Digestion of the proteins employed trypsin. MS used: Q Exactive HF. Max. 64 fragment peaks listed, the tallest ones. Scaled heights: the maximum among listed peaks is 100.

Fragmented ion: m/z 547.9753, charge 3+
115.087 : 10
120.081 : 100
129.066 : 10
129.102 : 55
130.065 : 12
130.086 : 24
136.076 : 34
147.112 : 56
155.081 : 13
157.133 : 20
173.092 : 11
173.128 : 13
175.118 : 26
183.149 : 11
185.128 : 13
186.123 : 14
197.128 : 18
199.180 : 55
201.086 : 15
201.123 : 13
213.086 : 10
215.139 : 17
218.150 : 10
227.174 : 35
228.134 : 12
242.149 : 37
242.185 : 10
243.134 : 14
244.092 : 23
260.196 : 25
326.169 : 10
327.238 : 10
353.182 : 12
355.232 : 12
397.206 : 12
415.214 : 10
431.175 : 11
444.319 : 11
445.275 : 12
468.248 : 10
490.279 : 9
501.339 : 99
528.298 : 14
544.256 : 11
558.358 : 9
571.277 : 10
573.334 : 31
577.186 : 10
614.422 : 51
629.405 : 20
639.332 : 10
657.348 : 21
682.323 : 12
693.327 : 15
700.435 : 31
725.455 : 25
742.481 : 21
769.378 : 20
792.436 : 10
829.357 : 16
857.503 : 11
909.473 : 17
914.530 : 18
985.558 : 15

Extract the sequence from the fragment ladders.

The neutral mass calculated from the precursor m/z 547.9753 and charge 3+ is 1640.904 Da.

y ions: C-terminus first, starting mass water plus a proton (19.018):
y1 147.112: +128.094 = K
y2 260.196: +113.084 = L/I
y4 444.319: +184.123 = maybe A + L/I; order not shown
y5 501.339: +57.020 = G
y6 614.422: +113.083 = L/I
y7 742.481: +128.059 = Q
y8 857.503: +115.022 = D
y9 914.530: +57.027 = G
y10 985.558: +71.028 = A
MH+ minus the last y ion: 656.35 = a gap, left open

b ladder, read from the N-terminal end, beginning with a proton (1.007):
b2 227.174: +226.167 = maybe L/I + L/I
b? 528.298: +301.124 = maybe D + W; order not shown
b? 657.348: +129.050 = E

Together the steps give <226.167><301.124>EAGDQLG<184.123>LK, with each open stretch written as its mass. Mass does not tell L from I, so L stands for either.

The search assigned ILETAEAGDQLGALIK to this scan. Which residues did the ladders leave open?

IL weighs 226.168, for the gap of 226.167.
ETA weighs 301.127, for the gap of 301.124.
AL weighs 184.121, for the gap of 184.123.
Peptide mass: 1640.899 Da (calculated).

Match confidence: firm
Peaks accounted for:
  147.112 y1 +K
  260.196 y2 +I
  444.319 y4 +AL
  501.339 y5 +G
  614.422 y6 +L
  742.481 y7 +Q
  857.503 y8 +D
  914.530 y9 +G
  985.558 y10 +A
  227.174 b2 +IL
  528.298 b5 +ETA
  657.348 b6 +E
  129.102 y1-H2O
  130.086 y1-NH3
  242.185 y2-H2O
  725.455 y7-NH3
  639.332 b6-H2O
  199.180 a2
  242.149 int. LGA
  244.092 int. AGD
  355.232 int. LGAL
  431.175 int. ETAE